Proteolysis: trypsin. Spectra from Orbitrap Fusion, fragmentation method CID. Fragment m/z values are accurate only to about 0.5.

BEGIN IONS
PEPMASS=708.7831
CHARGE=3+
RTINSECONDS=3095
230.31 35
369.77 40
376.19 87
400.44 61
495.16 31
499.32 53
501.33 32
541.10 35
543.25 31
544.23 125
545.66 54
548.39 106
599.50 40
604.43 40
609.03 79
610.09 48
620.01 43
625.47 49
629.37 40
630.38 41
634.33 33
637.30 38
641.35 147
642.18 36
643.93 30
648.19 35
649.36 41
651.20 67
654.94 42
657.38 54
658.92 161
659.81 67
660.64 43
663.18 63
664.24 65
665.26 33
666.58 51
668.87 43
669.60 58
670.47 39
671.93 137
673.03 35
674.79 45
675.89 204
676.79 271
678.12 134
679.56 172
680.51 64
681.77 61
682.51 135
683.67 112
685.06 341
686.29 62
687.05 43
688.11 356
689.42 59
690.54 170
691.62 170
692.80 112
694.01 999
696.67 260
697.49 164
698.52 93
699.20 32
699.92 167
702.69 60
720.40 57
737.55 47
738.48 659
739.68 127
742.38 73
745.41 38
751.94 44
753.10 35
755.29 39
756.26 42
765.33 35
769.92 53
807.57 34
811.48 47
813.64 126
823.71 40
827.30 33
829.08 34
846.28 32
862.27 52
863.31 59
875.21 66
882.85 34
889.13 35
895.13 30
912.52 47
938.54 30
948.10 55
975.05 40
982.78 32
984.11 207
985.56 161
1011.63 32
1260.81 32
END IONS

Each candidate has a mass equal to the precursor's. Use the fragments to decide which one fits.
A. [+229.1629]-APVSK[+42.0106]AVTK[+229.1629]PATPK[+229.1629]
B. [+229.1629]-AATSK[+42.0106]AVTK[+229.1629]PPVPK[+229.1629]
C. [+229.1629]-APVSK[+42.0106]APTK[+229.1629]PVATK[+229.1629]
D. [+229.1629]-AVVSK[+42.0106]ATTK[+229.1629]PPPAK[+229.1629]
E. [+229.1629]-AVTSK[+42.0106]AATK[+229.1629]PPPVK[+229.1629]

The answer is D.

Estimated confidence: 0.99
Explained peaks:
y1: 376.19
b3: 499.32
y3: 544.23
y6++: 548.39
y4: 641.35
y4 iso1: 642.18
y9-H2O++: 675.89
y9++: 685.06
b9++: 694.01
y5: 738.48
y11++: 813.64
y13++: 912.52